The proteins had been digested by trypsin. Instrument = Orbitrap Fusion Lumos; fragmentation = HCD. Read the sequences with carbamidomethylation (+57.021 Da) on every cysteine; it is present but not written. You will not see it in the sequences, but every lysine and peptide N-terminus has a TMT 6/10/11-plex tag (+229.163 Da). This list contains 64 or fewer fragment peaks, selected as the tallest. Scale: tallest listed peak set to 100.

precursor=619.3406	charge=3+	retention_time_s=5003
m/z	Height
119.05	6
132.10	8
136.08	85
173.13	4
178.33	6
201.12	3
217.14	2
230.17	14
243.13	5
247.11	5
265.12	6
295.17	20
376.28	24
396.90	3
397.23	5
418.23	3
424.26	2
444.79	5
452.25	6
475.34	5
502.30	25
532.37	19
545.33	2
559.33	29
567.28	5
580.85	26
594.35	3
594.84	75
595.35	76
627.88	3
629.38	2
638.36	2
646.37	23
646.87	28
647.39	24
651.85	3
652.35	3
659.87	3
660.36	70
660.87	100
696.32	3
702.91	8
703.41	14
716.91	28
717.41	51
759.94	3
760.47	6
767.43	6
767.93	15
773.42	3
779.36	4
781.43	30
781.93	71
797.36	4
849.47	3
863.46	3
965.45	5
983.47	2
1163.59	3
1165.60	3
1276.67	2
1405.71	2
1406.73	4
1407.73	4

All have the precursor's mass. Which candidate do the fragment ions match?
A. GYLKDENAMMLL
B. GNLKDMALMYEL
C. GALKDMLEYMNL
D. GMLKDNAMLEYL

Pick D, GMLKDNAMLEYL. Ion types: b and y; matched: 1 for A, 4 for B, 1 for C and 10 for D.

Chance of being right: 0.99
Peak labels:
b8++ isotope: 660.87
Y immonium: 136.08
b7++ isotope: 595.35
b7++: 594.84
b8++: 660.36
b10++: 781.43
b6++: 559.33
b9++: 716.91
b5++: 502.30
y2+: 295.17
intact tag: 230.17
y1+: 132.10
b4++: 444.79
b2+: 418.23
b8-NH3++ isotope: 652.35
b8-NH3++: 651.85